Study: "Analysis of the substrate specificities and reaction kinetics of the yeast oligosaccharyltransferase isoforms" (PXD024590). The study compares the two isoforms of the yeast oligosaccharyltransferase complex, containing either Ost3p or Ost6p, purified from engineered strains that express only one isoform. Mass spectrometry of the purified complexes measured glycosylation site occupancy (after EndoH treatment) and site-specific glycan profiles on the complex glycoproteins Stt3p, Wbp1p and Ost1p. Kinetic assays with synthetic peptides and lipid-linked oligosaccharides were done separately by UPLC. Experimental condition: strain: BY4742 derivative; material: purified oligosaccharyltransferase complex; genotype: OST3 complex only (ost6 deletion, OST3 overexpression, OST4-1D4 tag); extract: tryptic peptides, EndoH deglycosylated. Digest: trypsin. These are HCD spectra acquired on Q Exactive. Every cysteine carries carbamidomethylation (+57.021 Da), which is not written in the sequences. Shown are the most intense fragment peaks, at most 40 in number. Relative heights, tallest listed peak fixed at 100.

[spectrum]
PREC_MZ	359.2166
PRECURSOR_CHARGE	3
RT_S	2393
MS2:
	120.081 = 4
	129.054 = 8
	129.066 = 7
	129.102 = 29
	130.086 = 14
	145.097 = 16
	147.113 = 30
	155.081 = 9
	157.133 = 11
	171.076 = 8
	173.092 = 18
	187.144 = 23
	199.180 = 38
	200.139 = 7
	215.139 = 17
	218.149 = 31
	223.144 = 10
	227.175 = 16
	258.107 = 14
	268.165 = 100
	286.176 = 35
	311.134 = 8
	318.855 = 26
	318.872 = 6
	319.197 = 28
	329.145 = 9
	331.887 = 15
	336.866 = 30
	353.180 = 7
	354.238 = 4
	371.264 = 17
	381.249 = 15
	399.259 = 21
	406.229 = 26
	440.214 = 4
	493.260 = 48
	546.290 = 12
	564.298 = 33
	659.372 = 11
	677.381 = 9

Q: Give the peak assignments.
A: 147.113: y1 +K | 218.149: y2 +A | 319.197: y3 +T | 406.229: y4 +S | 493.260: y5 +S | 564.298: y6 +A | 677.381: y7 +L | 173.092: b2 +AT | 286.176: b3 +L | 399.259: b4 +I | 129.102: y1-H2O | 130.086: y1-NH3 | 200.139: y2-H2O | 546.290: y6-H2O | 659.372: y7-H2O | 155.081: b2-H2O | 268.165: b3-H2O | 381.249: b4-H2O | 145.097: a2 | 371.264: a4 | 187.144: int. TL-CO | 199.180: int. LI-CO | 215.139: int. TL | 227.175: int. LI

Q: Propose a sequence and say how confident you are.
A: ATLILASSTAK
Est. probability: 0.99
Not ruled out: nothing close

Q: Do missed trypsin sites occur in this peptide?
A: No.

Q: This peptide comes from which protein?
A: Dolichyl-diphosphooligosaccharide--protein glycosyltransferase subunit SWP1 (SWP1, Q02795), residues 135 to 145.

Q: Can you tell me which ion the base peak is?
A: m/z 268.165, ion b3-H2O, the first 3 residues (ATL), charge 1+ after loss of water.